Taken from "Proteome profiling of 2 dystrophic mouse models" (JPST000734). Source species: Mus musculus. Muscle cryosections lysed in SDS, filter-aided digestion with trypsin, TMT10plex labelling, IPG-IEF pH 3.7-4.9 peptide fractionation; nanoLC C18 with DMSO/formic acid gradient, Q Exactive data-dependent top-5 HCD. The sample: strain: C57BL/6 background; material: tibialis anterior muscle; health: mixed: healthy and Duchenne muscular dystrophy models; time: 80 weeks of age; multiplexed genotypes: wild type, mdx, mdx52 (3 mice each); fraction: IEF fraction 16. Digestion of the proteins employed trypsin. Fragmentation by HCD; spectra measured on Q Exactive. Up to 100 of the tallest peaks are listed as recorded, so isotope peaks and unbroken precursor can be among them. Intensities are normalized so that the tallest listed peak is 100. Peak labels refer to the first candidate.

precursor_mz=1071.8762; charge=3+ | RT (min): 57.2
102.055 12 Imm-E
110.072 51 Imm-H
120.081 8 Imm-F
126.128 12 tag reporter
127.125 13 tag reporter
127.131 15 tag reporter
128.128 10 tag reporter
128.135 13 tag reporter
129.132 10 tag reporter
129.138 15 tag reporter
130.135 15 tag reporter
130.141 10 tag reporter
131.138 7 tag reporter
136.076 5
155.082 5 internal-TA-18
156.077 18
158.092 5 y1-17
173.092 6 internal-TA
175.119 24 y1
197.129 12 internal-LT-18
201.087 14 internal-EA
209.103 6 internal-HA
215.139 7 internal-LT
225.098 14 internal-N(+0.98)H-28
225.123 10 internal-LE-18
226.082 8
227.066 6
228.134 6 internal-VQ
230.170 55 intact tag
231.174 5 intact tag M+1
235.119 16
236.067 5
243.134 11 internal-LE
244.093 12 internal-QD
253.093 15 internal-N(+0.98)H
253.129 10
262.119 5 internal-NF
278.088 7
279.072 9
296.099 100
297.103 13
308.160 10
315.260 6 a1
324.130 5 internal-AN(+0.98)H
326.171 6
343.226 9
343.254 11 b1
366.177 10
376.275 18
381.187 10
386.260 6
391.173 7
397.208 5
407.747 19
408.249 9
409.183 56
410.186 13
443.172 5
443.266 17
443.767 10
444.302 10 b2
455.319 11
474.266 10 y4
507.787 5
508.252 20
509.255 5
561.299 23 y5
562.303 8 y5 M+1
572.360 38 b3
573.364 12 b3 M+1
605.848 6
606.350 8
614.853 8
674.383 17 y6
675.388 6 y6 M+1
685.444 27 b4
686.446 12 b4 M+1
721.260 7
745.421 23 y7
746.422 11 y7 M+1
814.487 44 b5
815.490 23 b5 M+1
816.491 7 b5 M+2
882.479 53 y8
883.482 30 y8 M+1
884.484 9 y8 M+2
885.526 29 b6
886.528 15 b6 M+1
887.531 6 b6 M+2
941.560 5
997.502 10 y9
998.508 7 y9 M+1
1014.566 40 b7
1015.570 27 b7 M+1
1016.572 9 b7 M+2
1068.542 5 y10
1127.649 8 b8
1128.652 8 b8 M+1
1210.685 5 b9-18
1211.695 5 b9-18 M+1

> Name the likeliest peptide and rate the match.
(+229.16)-LTQLEAELTAVQDENFNAN(+0.98)HALSGLER (99%)

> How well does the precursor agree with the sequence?
Using the theoretical m/z of 1071.8790, one obtains an error of -2.6 ppm.

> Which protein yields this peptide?
Laminin subunit beta-2 (Lamb2, Q61292), residues 1277 to 1303.

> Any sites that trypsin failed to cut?
Missed sites: 0.

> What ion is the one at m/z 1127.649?
The ion b8 accounts for m/z 1127.649: the first 8 residues (LTQLEAEL), charge 1+.